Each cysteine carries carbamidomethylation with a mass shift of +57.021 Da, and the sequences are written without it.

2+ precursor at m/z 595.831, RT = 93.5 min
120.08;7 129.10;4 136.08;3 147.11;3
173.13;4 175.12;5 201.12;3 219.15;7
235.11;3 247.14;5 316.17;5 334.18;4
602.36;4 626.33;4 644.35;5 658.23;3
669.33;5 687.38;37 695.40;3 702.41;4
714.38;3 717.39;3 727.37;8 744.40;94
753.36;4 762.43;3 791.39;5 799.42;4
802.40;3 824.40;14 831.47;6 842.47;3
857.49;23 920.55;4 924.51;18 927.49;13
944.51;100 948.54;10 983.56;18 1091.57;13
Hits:
1) VFSLGPSNTLR, firm
Calculated monoisotopic mass: 1189.6455 Da
Share of listed intensity explained: 70%
Bonds covered: 6 of 10
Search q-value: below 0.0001
Protein: SUSA family (BN1205_028990, V4Z352)
Species: Toxoplasma gondii
Residues the ladder does not order: P6-L10
Labelled peaks:
120.08: imm. F
173.13: int SL-CO
175.12: y1
201.12: int SL
219.15: a2
235.11: int FS
247.14: b2
316.17: b3-H2O
334.18: b3
687.38: y6
727.37: y7-NH3
744.40: y7
857.49: y8
927.49: y9-NH3
944.51: y9
1091.57: y10

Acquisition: The study covers Homo sapiens and Toxoplasma gondii RH. Sample conditions: strain: RH AP2XII-1 mAID / AP2XI-2 mAID; material: infected human foreskin fibroblast cells; genotype: AP2XII-1 and AP2XI-2 conditional double knockdown (auxin-inducible degron); treatment: indole-3-acetic acid (AP2 depletion); time: 48 h; medium: DMEM with 10% fetal bovine serum. enzyme=trypsin. Acquired on Q Exactive HF.